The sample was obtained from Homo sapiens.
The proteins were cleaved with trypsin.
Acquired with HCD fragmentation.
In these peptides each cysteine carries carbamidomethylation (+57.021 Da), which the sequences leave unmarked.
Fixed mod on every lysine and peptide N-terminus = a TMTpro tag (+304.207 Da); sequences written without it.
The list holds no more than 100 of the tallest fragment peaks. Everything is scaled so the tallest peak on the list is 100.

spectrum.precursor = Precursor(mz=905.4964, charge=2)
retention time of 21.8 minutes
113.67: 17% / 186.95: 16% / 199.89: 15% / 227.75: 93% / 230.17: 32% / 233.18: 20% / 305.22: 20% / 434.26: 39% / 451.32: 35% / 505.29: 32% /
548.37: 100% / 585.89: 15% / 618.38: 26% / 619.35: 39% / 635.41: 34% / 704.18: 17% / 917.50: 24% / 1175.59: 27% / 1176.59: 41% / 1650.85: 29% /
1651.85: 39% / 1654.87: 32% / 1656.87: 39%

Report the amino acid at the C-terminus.
Residue: lysine (K).

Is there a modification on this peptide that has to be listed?
No, none to report.

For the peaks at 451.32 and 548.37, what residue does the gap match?
The step is 97.05; proline (P) has residue mass 97.05 and matches it.

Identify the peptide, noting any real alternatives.
EALGQNEESPK
ID confidence: confident, 99%

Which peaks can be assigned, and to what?
y2 548.37, b1 434.26, y1 451.32, y3 635.41, b2 505.29, b8 1175.59, b3 618.38, b6 917.50, cleaved tag 305.22